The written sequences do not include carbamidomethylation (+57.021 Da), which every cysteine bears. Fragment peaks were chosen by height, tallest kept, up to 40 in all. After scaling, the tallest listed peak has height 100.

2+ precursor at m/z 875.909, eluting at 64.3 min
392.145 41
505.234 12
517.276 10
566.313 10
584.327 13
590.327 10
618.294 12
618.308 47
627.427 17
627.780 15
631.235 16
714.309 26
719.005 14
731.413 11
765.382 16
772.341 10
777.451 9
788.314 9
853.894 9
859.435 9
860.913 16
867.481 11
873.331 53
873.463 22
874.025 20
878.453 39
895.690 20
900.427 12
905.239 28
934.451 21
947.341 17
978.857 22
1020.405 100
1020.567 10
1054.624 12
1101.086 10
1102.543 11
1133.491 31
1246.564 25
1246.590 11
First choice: DFEILIFSCAGCYR [90%]
Modifications: only the fixed ones
Cleavages seen: 5 of 13
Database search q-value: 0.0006
Species: Candidatus Lokiarchaeum
Identified fragments:
392.145 41 b3
505.234 12 b4
517.276 10 unassigned
566.313 10 unassigned
584.327 13 unassigned
590.327 10 unassigned
618.294 12 unassigned
618.308 47 b5
627.427 17 unassigned
627.780 15 unassigned
631.235 16 unassigned
714.309 26 unassigned
719.005 14 unassigned
731.413 11 unassigned
765.382 16 unassigned
772.341 10 unassigned
777.451 9 unassigned
788.314 9 unassigned
853.894 9 unassigned
859.435 9 unassigned
860.913 16 unassigned
867.481 11 unassigned
873.331 53 y7
873.463 22 unassigned
874.025 20 unassigned
878.453 39 b7
895.690 20 unassigned
900.427 12 unassigned
905.239 28 unassigned
934.451 21 unassigned
947.341 17 unassigned
978.857 22 unassigned
1020.405 100 y8
1020.567 10 unassigned
1054.624 12 unassigned
1101.086 10 unassigned
1102.543 11 unassigned
1133.491 31 y9
1246.564 25 y10
1246.590 11 unassigned

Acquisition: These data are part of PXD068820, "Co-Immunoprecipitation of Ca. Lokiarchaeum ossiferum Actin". The biological material was derived from Candidatus Lokiarchaeum ossiferum. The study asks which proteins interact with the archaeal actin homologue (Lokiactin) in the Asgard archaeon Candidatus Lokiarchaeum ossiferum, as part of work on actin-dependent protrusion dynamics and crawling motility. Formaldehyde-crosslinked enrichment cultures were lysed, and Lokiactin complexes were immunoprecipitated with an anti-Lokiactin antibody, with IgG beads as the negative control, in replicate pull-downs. The sample: material: formaldehyde-crosslinked cell lysate; treatment: anti-Lokiactin antibody pull-down; extract: immunoprecipitation, on-bead digest. Digested with trypsin. Spectra from timsTOF HT.